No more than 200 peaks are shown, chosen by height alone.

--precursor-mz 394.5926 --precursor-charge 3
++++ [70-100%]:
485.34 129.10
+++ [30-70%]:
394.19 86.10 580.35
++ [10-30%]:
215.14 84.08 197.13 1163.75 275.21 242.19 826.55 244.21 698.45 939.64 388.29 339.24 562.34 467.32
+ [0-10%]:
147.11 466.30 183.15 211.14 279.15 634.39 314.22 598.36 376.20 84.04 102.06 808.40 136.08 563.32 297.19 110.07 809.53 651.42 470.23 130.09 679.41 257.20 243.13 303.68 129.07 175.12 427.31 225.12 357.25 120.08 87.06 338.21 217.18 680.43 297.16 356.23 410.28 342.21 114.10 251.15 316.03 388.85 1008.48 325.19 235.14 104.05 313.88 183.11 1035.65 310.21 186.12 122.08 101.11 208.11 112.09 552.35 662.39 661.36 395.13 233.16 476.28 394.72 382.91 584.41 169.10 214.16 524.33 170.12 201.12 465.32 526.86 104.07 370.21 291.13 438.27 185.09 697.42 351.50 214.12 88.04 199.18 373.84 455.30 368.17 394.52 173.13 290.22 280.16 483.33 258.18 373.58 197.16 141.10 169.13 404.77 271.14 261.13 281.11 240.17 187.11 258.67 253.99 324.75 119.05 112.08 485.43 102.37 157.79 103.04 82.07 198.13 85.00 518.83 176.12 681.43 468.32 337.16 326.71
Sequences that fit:
* EIIKNVPLKK	99%
Modifications: none
Chemical formula: C55H100N14O14
Calculated mass: 1180.7543 Da
Precursor mass error: +1.4 ppm
Explained intensity: 65%
Measured neutral mass: 1180.756 Da
Peak annotations: 84.04 is immonium E-H2O; 84.08 is immonium K-NH3; 86.10 is immonium L/I; 87.06 is immonium N; 101.11 is immonium K; 102.06 is a1; 129.10 is y1-H2O; 130.09 is y1-NH3; 147.11 is y1; 169.13 is internal-VP-CO; 183.15 is internal-PL-CO; 186.12 is internal-NV-CO; 197.13 is internal-VP; 211.14 is internal-PL; 214.12 is internal-NV; 215.14 is a2; 225.12 is b2-H2O; 242.19 is internal-IK; 243.13 is b2; 257.20 is y2-H2O; 258.18 is y2-NH3; 275.21 is y2; 310.21 is internal-VPL; 313.88 is y8³⁺; 338.21 is b3-H2O; 339.24 is internal-PLK; 342.21 is internal-KNV; 388.29 is y3; 455.30 is internal-IKNV; 466.30 is b4-H2O; 485.34 is y4; 526.86 is y9²⁺; 580.35 is b5-H2O; 584.41 is y5; 598.36 is b5; 679.41 is b6-H2O; 697.42 is b6; 698.45 is y6; 809.53 is y7-NH3; 826.55 is y7; 939.64 is y8; 1035.65 is b9

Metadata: Sampled organism(s): Homo sapiens. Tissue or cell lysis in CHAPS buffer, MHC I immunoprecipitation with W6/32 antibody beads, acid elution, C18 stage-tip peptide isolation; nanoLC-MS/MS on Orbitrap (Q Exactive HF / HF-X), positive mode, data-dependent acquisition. A protease was not used on the sample before the peptides were measured.